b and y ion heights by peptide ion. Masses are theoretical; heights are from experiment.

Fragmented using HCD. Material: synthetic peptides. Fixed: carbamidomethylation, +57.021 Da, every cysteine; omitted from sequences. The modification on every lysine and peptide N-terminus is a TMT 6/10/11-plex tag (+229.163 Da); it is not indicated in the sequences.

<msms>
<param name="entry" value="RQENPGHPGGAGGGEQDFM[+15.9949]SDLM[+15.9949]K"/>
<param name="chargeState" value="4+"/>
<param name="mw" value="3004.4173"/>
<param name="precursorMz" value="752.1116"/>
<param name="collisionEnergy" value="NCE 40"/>
<msms>
  <pt peak_mz="318.70" abundance="5" annotation="y3^2"/>
  <pt peak_mz="322.19" abundance="8" annotation="b3^2"/>
  <pt peak_mz="350.19" abundance="2" annotation="b7^3"/>
  <pt peak_mz="376.28" abundance="98" annotation="y1"/>
  <pt peak_mz="379.21" abundance="17" annotation="b4^2"/>
  <pt peak_mz="386.27" abundance="15" annotation="b1"/>
  <pt peak_mz="401.55" abundance="4" annotation="b9^3"/>
  <pt peak_mz="419.73" abundance="2" annotation="y5^2"/>
  <pt peak_mz="420.55" abundance="14" annotation="b10^3"/>
  <pt peak_mz="427.74" abundance="7" annotation="b5^2"/>
  <pt peak_mz="444.23" abundance="4" annotation="b11^3"/>
  <pt peak_mz="456.25" abundance="29" annotation="b6^2"/>
  <pt peak_mz="463.24" abundance="9" annotation="b12^3"/>
  <pt peak_mz="482.25" abundance="10" annotation="b13^3"/>
  <pt peak_mz="501.25" abundance="13" annotation="b14^3"/>
  <pt peak_mz="514.33" abundance="5" annotation="b2"/>
  <pt peak_mz="523.31" abundance="47" annotation="y2"/>
  <pt peak_mz="524.78" abundance="100" annotation="b7^2"/>
  <pt peak_mz="544.27" abundance="12" annotation="b15^3"/>
  <pt peak_mz="573.30" abundance="4" annotation="b8^2"/>
  <pt peak_mz="586.95" abundance="4" annotation="b16^3"/>
  <pt peak_mz="601.82" abundance="9" annotation="b9^2"/>
  <pt peak_mz="625.30" abundance="15" annotation="b17^3"/>
  <pt peak_mz="630.33" abundance="22" annotation="b10^2"/>
  <pt peak_mz="636.40" abundance="24" annotation="y3"/>
  <pt peak_mz="643.37" abundance="22" annotation="b3"/>
  <pt peak_mz="665.84" abundance="14" annotation="b11^2"/>
  <pt peak_mz="694.36" abundance="10" annotation="b12^2"/>
  <pt peak_mz="722.87" abundance="16" annotation="b13^2"/>
  <pt peak_mz="751.38" abundance="24" annotation="b14^2"/>
  <pt peak_mz="757.42" abundance="42" annotation="b4"/>
  <pt peak_mz="815.90" abundance="30" annotation="b15^2"/>
  <pt peak_mz="838.45" abundance="27" annotation="y5"/>
  <pt peak_mz="854.47" abundance="6" annotation="b5"/>
  <pt peak_mz="879.93" abundance="9" annotation="b16^2"/>
  <pt peak_mz="911.49" abundance="53" annotation="b6"/>
  <pt peak_mz="937.44" abundance="54" annotation="b17^2"/>
  <pt peak_mz="985.49" abundance="4" annotation="y6"/>
  <pt peak_mz="1048.55" abundance="96" annotation="b7"/>
  <pt peak_mz="1202.62" abundance="3" annotation="b9"/>
</msms>
</msms>

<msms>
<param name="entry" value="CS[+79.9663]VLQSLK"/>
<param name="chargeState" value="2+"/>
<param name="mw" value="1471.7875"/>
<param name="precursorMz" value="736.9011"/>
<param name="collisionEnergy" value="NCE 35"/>
<msms>
  <pt peak_mz="376.28" abundance="100" annotation="y1"/>
  <pt peak_mz="390.20" abundance="62" annotation="b1"/>
  <pt peak_mz="489.36" abundance="33" annotation="y2"/>
  <pt peak_mz="557.20" abundance="12" annotation="b2"/>
  <pt peak_mz="576.39" abundance="63" annotation="y3"/>
  <pt peak_mz="656.27" abundance="4" annotation="b3"/>
  <pt peak_mz="704.45" abundance="52" annotation="y4"/>
  <pt peak_mz="769.35" abundance="16" annotation="b4"/>
  <pt peak_mz="817.53" abundance="52" annotation="y5"/>
  <pt peak_mz="897.41" abundance="10" annotation="b5"/>
  <pt peak_mz="916.60" abundance="35" annotation="y6"/>
</msms>
</msms>

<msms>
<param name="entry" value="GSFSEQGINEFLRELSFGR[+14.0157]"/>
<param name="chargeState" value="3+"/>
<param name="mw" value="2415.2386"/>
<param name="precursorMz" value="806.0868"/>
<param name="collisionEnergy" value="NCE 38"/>
<msms>
  <pt peak_mz="189.13" abundance="100" annotation="y1"/>
  <pt peak_mz="246.16" abundance="14" annotation="y2"/>
  <pt peak_mz="287.19" abundance="27" annotation="b1"/>
  <pt peak_mz="374.22" abundance="16" annotation="b2"/>
  <pt peak_mz="393.22" abundance="12" annotation="y3"/>
  <pt peak_mz="480.26" abundance="32" annotation="y4"/>
  <pt peak_mz="521.29" abundance="32" annotation="b3"/>
  <pt peak_mz="569.82" abundance="51" annotation="y9^2"/>
  <pt peak_mz="593.34" abundance="42" annotation="y5"/>
  <pt peak_mz="608.32" abundance="30" annotation="b4"/>
  <pt peak_mz="634.34" abundance="13" annotation="y10^2"/>
  <pt peak_mz="722.38" abundance="37" annotation="y6"/>
  <pt peak_mz="737.37" abundance="50" annotation="b5"/>
  <pt peak_mz="840.45" abundance="37" annotation="y14^2"/>
  <pt peak_mz="865.43" abundance="21" annotation="b6"/>
  <pt peak_mz="912.46" abundance="22" annotation="b14^2"/>
  <pt peak_mz="922.45" abundance="93" annotation="b7"/>
  <pt peak_mz="948.48" abundance="16" annotation="y16^2"/>
  <pt peak_mz="969.00" abundance="16" annotation="b15^2"/>
  <pt peak_mz="1035.53" abundance="22" annotation="b8"/>
  <pt peak_mz="1065.53" abundance="29" annotation="y18^2"/>
  <pt peak_mz="1086.05" abundance="18" annotation="b17^2"/>
  <pt peak_mz="1114.56" abundance="27" annotation="b18^2"/>
</msms>
</msms>

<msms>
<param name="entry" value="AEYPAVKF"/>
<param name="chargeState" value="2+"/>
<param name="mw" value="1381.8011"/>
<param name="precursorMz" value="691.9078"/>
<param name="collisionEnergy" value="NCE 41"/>
<msms>
  <pt peak_mz="301.21" abundance="37" annotation="b1"/>
  <pt peak_mz="430.25" abundance="100" annotation="b2"/>
  <pt peak_mz="523.34" abundance="31" annotation="y2"/>
  <pt peak_mz="593.31" abundance="42" annotation="b3"/>
  <pt peak_mz="609.37" abundance="4" annotation="b7^2"/>
  <pt peak_mz="622.41" abundance="14" annotation="y3"/>
  <pt peak_mz="690.37" abundance="10" annotation="b4"/>
  <pt peak_mz="693.45" abundance="6" annotation="y4"/>
  <pt peak_mz="761.40" abundance="24" annotation="b5"/>
  <pt peak_mz="790.50" abundance="33" annotation="y5"/>
  <pt peak_mz="860.47" abundance="9" annotation="b6"/>
  <pt peak_mz="953.57" abundance="6" annotation="y6"/>
  <pt peak_mz="1082.61" abundance="3" annotation="y7"/>
</msms>
</msms>

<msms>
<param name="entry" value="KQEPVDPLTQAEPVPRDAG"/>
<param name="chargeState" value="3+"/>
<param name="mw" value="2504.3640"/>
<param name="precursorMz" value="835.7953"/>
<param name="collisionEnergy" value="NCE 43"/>
<msms>
  <pt peak_mz="294.22" abundance="10" annotation="b1^2"/>
  <pt peak_mz="358.25" abundance="19" annotation="b2^2"/>
  <pt peak_mz="418.20" abundance="2" annotation="y4"/>
  <pt peak_mz="422.77" abundance="64" annotation="b3^2"/>
  <pt peak_mz="471.29" abundance="43" annotation="b4^2"/>
  <pt peak_mz="515.26" abundance="36" annotation="y5"/>
  <pt peak_mz="520.83" abundance="15" annotation="b5^2"/>
  <pt peak_mz="578.34" abundance="100" annotation="b6^2"/>
  <pt peak_mz="587.43" abundance="18" annotation="b1"/>
  <pt peak_mz="614.33" abundance="3" annotation="y6"/>
  <pt peak_mz="626.87" abundance="6" annotation="b7^2"/>
  <pt peak_mz="683.41" abundance="4" annotation="b8^2"/>
  <pt peak_mz="711.38" abundance="56" annotation="y7"/>
  <pt peak_mz="715.49" abundance="9" annotation="b2"/>
  <pt peak_mz="733.93" abundance="1" annotation="b9^2"/>
  <pt peak_mz="840.42" abundance="5" annotation="y8"/>
  <pt peak_mz="844.53" abundance="13" annotation="b3"/>
  <pt peak_mz="911.46" abundance="10" annotation="y9"/>
  <pt peak_mz="941.58" abundance="2" annotation="b4"/>
  <pt peak_mz="1039.52" abundance="5" annotation="y10"/>
  <pt peak_mz="1040.65" abundance="2" annotation="b5"/>
  <pt peak_mz="1140.56" abundance="10" annotation="y11"/>
  <pt peak_mz="1155.68" abundance="11" annotation="b6"/>
  <pt peak_mz="1253.65" abundance="2" annotation="y12"/>
  <pt peak_mz="1350.70" abundance="18" annotation="y13"/>
</msms>
</msms>